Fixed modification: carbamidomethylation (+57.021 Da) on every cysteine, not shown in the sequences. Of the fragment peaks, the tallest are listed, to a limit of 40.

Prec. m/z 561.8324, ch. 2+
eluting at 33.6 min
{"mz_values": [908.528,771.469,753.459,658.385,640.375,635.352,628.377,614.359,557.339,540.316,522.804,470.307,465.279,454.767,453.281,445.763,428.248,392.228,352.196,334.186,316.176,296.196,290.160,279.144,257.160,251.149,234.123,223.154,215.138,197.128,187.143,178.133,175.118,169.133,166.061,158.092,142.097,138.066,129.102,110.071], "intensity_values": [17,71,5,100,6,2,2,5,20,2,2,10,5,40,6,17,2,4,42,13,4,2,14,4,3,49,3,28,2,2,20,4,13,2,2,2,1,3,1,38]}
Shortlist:
- TIHLTSPVVR (confidence 99%)
Modifications: none
Theoretical neutral mass: 1121.6557 Da
Backbone bonds with an ion: 6 of 9
Source protein: Interleukin enhancer-binding factor 3 (ILF3, Q12906)
Position in protein: 168-177
Organism: Homo sapiens
Neutral mass: 1121.650 Da
What each peak is:
110.071 → imm(H)
158.092 → y(1)-NH3
175.118 → y(1)
187.143 → a(2)
197.128 → b(2)-H2O
215.138 → b(2)
223.154 → internal IH-CO
251.149 → internal IH
257.160 → y(2)-NH3
296.196 → internal PVV
334.186 → b(3)-H2O
352.196 → b(3)
445.763 → y(8)-H2O++
453.281 → y(4)-NH3
454.767 → y(8)++
465.279 → b(4)
470.307 → y(4)
540.316 → y(5)-NH3
557.339 → y(5)
635.352 → b(6)-H2O
640.375 → y(6)-H2O
658.385 → y(6)
753.459 → y(7)-H2O
771.469 → y(7)
908.528 → y(8)

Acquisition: Taxonomy: Homo sapiens. Method used for fragmentation: HCD.